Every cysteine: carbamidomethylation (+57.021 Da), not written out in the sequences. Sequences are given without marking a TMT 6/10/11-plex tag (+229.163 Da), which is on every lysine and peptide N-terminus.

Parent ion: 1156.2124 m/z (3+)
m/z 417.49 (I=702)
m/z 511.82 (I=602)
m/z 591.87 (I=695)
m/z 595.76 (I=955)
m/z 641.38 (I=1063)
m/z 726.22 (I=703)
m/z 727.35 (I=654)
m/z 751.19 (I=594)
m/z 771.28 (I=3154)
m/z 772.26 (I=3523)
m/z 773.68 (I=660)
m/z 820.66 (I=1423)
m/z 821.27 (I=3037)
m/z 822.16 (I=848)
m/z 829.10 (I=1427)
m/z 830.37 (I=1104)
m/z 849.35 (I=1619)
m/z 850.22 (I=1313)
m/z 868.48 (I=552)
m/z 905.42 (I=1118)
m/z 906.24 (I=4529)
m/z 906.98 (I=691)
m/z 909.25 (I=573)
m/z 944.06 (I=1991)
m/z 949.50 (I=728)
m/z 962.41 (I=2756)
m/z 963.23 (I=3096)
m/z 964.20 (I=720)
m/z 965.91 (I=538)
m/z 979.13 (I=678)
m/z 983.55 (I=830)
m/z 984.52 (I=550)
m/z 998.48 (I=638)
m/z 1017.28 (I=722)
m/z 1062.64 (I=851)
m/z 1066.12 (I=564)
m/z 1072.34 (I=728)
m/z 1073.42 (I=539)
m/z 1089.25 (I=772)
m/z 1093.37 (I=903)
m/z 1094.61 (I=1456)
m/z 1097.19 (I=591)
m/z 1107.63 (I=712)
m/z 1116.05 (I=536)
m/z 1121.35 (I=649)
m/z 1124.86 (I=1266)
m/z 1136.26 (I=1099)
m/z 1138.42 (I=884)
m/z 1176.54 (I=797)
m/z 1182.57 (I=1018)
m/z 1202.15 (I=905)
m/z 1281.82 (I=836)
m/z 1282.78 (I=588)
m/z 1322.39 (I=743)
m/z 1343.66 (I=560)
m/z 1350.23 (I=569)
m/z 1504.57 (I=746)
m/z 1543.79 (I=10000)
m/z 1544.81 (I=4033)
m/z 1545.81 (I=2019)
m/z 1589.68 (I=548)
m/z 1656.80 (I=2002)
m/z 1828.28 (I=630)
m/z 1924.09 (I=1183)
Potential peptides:
1) EQYTAEACVMEVGIIPGNYESFMSDLQR - strong
Calculated mass: 3465.6094 Da
Mass error: +1.7 ppm
Matched intensity: 53%
Bond coverage: 8 of 27
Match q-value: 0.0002
Taxon: Paratrimastix pyriformis
Neutral mass: 3465.615 Da
Stretches of unproven order: E1-C8, M10-E11, P16-E20, S21-R28
Fragment matches: 1543.79 -> y13, 906.24 -> b14^2, 1544.81 -> y13+i, 772.26 -> y13^2, 771.28 -> b11^2, 821.27 -> b12^2, 962.41 -> b15^2, 1656.80 -> y14, 849.35 -> b13^2, 1094.61 -> y9-H2O, 829.10 -> y14^2, 1924.09 -> b15, 641.38 -> b9^2, 1182.57 -> b8, 1093.37 -> y19^2, 1281.82 -> b9, 983.55 -> y8, 1282.78 -> b9+i, 984.52 -> y8+i

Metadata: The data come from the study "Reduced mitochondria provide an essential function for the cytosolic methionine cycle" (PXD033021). The analysed material came from Paratrimastix pyriformis. Conditions of this sample: material: cells; tmt channels: differential centrifugation subcellular fractions (LOPIT). The protease used was trypsin. Acquisition details: instrument Orbitrap Fusion, fragmentation CID. Fragment tolerance: 0.5 m/z.